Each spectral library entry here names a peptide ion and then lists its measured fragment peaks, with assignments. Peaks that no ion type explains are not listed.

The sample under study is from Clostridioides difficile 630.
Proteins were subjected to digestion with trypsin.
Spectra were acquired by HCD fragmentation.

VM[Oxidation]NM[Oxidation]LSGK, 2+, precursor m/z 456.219
129.102, 4628 = y1-H2O / 147.113, 2144 = y1 / 183.112, 1955 = b2-CH4SO / 204.134, 2409 = y2 / 247.112, 1416 = b2 /
291.166, 6633 = y3 / 404.250, 5159 = y4 / 406.688, 1560 = y7²⁺ / 424.221, 5008 = p-CH4SO²⁺ / 444.190, 1616 = b4-CH4SO /
601.329, 8309 = y6-CH4SO / 665.331, 6607 = y6 / 748.364, 9999 = y7-CH4SO / 812.360, 5635 = y7
Confidence in the match: 99%

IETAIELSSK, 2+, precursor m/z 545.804
102.055, 1140 = immonium E / 129.102, 3911 = y1-H2O / 147.112, 1621 = y1 / 215.139, 9999 = a2 / 234.144, 1053 = y2 /
243.134, 8388 = b2 / 321.177, 1579 = y3 / 397.207, 1299 = b4-H2O / 434.260, 4577 = y4 / 563.303, 1822 = y5 /
676.386, 1870 = y6 / 747.422, 1861 = y7 / 848.465, 9989 = y8 / 959.496, 1592 = y9-H2O / 977.510, 3305 = y9
Confidence in the match: 99%

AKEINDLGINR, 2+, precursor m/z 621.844
175.119, 1273 = y1 / 183.113, 1679 = b2-NH3 / 200.139, 5912 = b2 / 229.119, 1009 = internal DL / 329.180, 2573 = b3 /
399.225, 1351 = internal DLGI / 459.265, 2458 = y4 / 572.352, 7997 = y5 / 687.376, 1761 = y6 / 801.424, 9451 = y7 /
914.503, 6435 = y8 / 1043.544, 9999 = y9
Confidence in the match: 99%

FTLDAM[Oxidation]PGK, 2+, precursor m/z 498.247
120.081, 9999 = immonium F / 129.102, 893 = y1-H2O / 147.113, 356 = y1 / 187.145, 1308 = internal TL-CO / 215.139, 510 = internal TL /
221.128, 4519 = a2 / 231.112, 1571 = b2-H2O / 249.122, 2491 = b2 / 283.177, 451 = y3-H2O / 300.154, 569 = internal LDA /
301.187, 8002 = y3 / 309.130, 798 = y6-NH3²⁺ / 447.189, 433 = internal LDAM[Oxidation] / 455.263, 526 = y5-CH4SO / 519.261, 887 = y5 /
570.290, 492 = y6-CH4SO / 634.287, 3308 = y6 / 683.373, 3125 = y7-CH4SO / 747.370, 2778 = y7 / 848.427, 657 = y8
Confidence in the match: 99%